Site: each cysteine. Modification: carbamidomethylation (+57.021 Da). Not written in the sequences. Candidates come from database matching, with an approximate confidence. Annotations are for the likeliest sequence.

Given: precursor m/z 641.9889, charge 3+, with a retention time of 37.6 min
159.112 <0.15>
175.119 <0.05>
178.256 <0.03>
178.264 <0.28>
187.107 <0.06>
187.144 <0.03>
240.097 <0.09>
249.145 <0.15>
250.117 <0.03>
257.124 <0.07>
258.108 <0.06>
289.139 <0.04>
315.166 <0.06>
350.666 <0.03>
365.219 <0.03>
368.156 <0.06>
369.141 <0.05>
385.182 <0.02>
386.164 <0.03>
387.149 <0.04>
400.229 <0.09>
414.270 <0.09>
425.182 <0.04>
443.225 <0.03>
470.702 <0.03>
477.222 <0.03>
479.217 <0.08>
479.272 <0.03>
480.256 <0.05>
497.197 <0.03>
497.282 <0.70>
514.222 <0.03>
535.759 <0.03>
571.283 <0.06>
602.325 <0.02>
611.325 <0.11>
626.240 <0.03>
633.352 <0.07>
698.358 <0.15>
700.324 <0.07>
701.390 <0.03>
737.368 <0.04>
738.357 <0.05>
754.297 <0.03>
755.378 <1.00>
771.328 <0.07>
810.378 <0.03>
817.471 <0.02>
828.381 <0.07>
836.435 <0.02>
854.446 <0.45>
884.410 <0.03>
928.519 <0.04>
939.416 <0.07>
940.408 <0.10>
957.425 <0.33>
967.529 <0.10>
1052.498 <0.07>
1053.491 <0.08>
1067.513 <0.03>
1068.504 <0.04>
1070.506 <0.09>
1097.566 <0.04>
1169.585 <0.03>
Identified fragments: {"y1 +R": 175.119, "y3 +PQ": 400.229, "y4 +P": 497.282, "y4²⁺": 249.145, "y5 +N": 611.325, "y6 +S": 698.358, "y7 +G": 755.378, "y8 +V": 854.446, "y9 +L": 967.529, "b2 +SV": 187.107, "b3 +Q": 315.166, "b4 +Q": 443.225, "b5 +Q": 571.283, "b6 +E": 700.324, "b7 +Q": 828.381, "b8 +E": 957.425, "b9 +L": 1070.506, "b10 +V": 1169.585, "y4-H2O": 479.272, "y4-NH3": 480.256, "y7-H2O": 737.368, "y7-NH3": 738.357, "y8-H2O": 836.435, "b7-H2O": 810.378, "b8-H2O": 939.416, "b9-H2O": 1052.498, "b9-NH3": 1053.491, "a2": 159.112, "int(QE-H2O)": 240.097, "int(QQ)": 257.124, "int(QE)": 258.108, "int(QQE-H2O)": 368.156, "int(EQE-H2O)": 369.141, "int(QQQ)": 385.182, "int(QQE)": 386.164, "int(EQE)": 387.149, "int(QQQE)": 514.222}
Candidate sequences:
#1 SVQQQEQELVGSNPPQR (very strong)
Modified residues: none
Theoretical neutral mass: 1922.9446 Da
Explained intensity: 78%
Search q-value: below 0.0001
Protein match: A-type potassium channel modulatory protein DPP6 (DPP6, A0A2I3LJ98)
Neutral mass: 1922.945 Da

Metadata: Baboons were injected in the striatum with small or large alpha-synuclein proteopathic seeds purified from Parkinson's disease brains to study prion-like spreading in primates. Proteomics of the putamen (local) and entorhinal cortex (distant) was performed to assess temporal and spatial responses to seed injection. Experimental condition: organism: Papio (baboon). Peptides were generated by digestion with trypsin. Setup: Orbitrap Fusion Lumos, HCD.